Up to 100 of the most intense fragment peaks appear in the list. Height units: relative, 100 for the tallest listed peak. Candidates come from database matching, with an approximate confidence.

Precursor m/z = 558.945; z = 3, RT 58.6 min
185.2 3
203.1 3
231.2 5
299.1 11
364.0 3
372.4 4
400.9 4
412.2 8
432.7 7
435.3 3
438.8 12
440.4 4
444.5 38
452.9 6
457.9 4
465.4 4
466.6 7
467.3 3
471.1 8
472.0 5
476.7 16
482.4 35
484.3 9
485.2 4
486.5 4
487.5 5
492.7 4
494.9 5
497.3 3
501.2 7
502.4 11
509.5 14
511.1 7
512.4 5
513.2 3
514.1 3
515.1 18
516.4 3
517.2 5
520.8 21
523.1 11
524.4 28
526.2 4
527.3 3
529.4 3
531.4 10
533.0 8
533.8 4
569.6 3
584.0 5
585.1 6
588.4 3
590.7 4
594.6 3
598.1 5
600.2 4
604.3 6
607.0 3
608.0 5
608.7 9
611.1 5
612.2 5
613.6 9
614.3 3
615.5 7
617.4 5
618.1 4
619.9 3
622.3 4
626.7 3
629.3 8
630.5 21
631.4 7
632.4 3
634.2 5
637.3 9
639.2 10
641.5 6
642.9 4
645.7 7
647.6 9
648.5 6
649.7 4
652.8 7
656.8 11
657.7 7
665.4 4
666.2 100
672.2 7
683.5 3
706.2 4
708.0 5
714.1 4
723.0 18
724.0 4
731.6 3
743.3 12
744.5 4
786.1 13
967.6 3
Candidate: DDNPEHSHLQTRLL
Confidence: 99%
Could also be: none
Formula: C70H111N23O25 | Theoretical neutral mass: 1673.8121 Da | Bond coverage: 8 of 13 | Precursor neutral mass: 1673.813 Da | Specificity: one end was not made by the enzyme | Order not shown by the fragments: E5-H6, S7-H8, T11-L14
Fragment matches: 231.2: b2, 412.2: y10(3+), 444.5: y11(3+), 482.4: y12(3+), 484.3: y8(2+) or y4-H2O, 502.4: y4, 520.8: y13(3+), 523.1: b9(2+), 630.5: y5, 631.4: y5+i, 666.2: y11(2+), 723.0: y12(2+), 743.3: y6, 744.5: y6+i, 967.6: y8

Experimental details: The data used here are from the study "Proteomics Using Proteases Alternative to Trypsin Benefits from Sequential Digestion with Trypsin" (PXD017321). The analysed material came from Schizosaccharomyces pombe OY26. Run on LTQ Orbitrap Elite, fragmented with CID. The fragment scans are low resolution (about ±0.5 m/z).